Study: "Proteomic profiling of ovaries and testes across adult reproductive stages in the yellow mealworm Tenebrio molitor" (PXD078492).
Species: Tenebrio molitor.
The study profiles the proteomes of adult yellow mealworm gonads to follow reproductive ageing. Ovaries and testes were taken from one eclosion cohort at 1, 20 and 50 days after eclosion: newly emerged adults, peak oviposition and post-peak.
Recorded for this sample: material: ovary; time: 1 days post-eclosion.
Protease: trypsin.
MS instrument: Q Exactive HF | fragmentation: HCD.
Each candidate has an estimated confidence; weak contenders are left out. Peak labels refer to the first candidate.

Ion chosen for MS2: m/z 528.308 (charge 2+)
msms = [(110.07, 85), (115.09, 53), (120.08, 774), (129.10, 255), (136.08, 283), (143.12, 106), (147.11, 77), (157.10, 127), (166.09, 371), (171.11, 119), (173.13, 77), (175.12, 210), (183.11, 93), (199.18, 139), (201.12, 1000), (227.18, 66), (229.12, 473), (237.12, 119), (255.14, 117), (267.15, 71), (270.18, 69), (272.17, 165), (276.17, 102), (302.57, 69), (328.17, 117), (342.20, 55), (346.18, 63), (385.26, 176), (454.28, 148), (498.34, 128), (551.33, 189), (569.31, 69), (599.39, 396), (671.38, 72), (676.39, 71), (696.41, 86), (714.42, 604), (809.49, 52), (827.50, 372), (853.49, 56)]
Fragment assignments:
ion	m/z
y1+ +R	175.12
y2+ +P	272.17
y3+ +L	385.26
y4+ +I	498.34
y5+ +T	599.39
y6+ +D	714.42
y7+ +L	827.50
b2+ +DL	229.12
b3+ +L	342.20
y2-NH3+	255.14
y6-H2O+	696.41
y7-H2O+	809.49
a2+	201.12
internal LL-CO	199.18
internal LL	227.18
Proposed sequence: DLLDTILPR, confident, 99%
Modifications: none
Molecular formula: C47H82N12O15
Explained intensity: 53%
Cleavages seen: 7 of 8
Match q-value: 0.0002
Measured neutral mass: 1054.601 Da
Residues the ladder does not order: D1-L2